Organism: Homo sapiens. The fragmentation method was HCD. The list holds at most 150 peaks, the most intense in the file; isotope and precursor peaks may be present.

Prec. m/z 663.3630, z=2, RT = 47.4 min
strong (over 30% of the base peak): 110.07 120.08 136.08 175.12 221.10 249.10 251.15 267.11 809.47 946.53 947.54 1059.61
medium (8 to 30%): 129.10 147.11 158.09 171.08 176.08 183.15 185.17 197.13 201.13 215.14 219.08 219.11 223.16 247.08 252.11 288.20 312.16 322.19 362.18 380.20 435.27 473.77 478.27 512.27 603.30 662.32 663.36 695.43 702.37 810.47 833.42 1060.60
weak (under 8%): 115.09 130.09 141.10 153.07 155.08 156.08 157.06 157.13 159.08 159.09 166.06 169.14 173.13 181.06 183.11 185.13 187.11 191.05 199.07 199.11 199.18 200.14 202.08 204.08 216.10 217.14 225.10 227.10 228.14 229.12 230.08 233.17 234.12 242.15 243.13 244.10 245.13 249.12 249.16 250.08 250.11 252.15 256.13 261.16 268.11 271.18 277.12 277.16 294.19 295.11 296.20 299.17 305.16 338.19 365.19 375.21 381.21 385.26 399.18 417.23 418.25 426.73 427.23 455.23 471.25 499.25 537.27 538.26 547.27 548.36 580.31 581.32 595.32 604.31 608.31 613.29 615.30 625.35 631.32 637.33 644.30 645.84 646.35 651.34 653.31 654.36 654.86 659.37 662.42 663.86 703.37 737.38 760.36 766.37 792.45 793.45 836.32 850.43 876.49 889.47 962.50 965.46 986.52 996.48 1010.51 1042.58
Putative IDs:
1) EHLHNFILFR	99%
Modified residues: none
Formula: C63H92N18O14
Source protein: ATP-binding cassette sub-family D member 3 (ABCD3, P28288)
Position in protein: 301-310
Protein's organism: Homo sapiens
Fragment annotation: 110.07 imm(H); 120.08 imm(F); 158.09 y(1)-NH3; 175.12 y(1); 223.16 internal-HL-CO; 233.17 internal-FI-CO; 249.10 b(2)-H2O; 251.15 internal-HL; 252.11 internal-HN; 252.15 internal-HL M+1; 261.16 internal-FI; 267.11 b(2); 268.11 b(2) M+1; 305.16 y(2)-NH3; 322.19 y(2); 362.18 b(3)-H2O; 375.21 internal-NFI; 380.20 b(3); 399.18 internal-HNF; 418.25 y(3)-NH3; 435.27 y(3); 473.77 y(7)^2; 499.25 b(4)-H2O; 512.27 internal-LHNF; 548.36 y(4); 613.29 b(5)-H2O; 654.36 parent-H2O^2; 654.86 parent-NH3^2; 663.36 parent^2; 663.86 parent^2 M+1; 695.43 y(5); 760.36 b(6)-H2O; 792.45 y(6)-NH3; 793.45 y(6)-NH3 M+1; 809.47 y(6); 810.47 y(6) M+1; 946.53 y(7); 947.54 y(7) M+1; 986.52 b(8)-H2O; 1042.58 y(8)-NH3; 1059.61 y(8)